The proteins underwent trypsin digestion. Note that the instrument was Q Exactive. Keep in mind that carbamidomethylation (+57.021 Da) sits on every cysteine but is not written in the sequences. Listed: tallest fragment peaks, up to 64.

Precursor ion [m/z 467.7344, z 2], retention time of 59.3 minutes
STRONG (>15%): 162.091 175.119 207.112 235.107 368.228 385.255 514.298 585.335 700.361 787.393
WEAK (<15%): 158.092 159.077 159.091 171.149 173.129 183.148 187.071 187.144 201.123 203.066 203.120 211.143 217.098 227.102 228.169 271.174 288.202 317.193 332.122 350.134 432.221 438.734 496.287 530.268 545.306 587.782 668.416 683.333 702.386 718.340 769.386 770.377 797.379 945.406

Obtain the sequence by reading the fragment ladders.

The neutral mass calculated from the precursor m/z 467.7344 and charge 2+ is 933.454 Da.

y ions in order from the C-terminus, measured from water plus a proton (19.018):
y1 175.119: +156.101 = R
y2 288.202: +113.083 = L/I
y3 385.255: +97.053 = P
y4 514.298: +129.043 = E
y5 585.335: +71.037 = A
y6 700.361: +115.026 = D
y7 787.393: +87.032 = S
The gap from the last y ion to the whole peptide (MH+) is 147.07, which corresponds to F

b ions, from the N-terminus, starting at a proton (1.007):
b2 235.107: +234.100 = a gap that fits A + Y, or F + S, or H + P (order open)
b3 350.134: +115.027 = D

It matches FSDAEPLR, which is 933.456 Da by calculation. Telling L from I takes more than these masses.

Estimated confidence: 0.99
Peak annotations: 175.119 -> y1 +R; 288.202 -> y2 +L; 385.255 -> y3 +P; 514.298 -> y4 +E; 585.335 -> y5 +A; 700.361 -> y6 +D; 787.393 -> y7 +S; 235.107 -> b2 +FS; 350.134 -> b3 +D; 158.092 -> y1-NH3; 271.174 -> y2-NH3; 368.228 -> y3-NH3; 496.287 -> y4-H2O; 683.333 -> y6-NH3; 769.386 -> y7-H2O; 217.098 -> b2-H2O; 332.122 -> b3-H2O; 207.112 -> a2; 159.077 -> internal-DA-CO; 183.148 -> internal-PL-CO; 187.071 -> internal-DA; 203.066 -> internal-SD; 211.143 -> internal-PL; 227.102 -> internal-EP